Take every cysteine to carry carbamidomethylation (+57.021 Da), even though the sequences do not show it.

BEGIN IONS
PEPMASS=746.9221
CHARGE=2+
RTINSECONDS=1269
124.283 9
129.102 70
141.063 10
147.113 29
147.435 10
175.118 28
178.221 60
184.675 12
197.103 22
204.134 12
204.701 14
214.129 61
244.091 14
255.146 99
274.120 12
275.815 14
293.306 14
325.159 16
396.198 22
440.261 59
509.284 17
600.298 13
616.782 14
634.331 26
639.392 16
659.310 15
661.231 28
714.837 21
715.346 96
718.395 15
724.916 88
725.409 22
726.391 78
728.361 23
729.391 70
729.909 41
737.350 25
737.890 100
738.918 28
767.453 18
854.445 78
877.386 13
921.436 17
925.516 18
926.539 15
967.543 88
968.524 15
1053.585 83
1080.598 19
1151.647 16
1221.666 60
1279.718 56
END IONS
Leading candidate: GRQALLQGTQPAPR
Reliability: firm, 99%
Calculated monoisotopic mass: 1491.8270 Da; Error: +1.8 ppm; Cleavages seen: 11 of 13; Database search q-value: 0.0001; Measured neutral mass: 1491.830 Da; Residues the ladder does not order: G8-T9, P11-A12
Ions assigned: y1 at 175.118 | y4 at 440.261 | y7 at 726.391 | y8 at 854.445 | y9 at 967.543 | y10 at 1080.598 | y11 at 1151.647 | y12 at 1279.718 | y13++ at 718.395 | b2 at 214.129 | b6 at 639.392 | b7 at 767.453 | b9 at 925.516 | b10 at 1053.585 | b12 at 1221.666 | y2-NH3 at 255.146 | b2-NH3 at 197.103 | b3-NH3 at 325.159 | b4-NH3 at 396.198 | b5-NH3 at 509.284

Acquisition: The sample: run type: standard; material: synthetic tryptic peptide pool. Note that the data were acquired on Orbitrap Fusion ETD with HCD fragmentation. Sample: chemically synthesised peptides.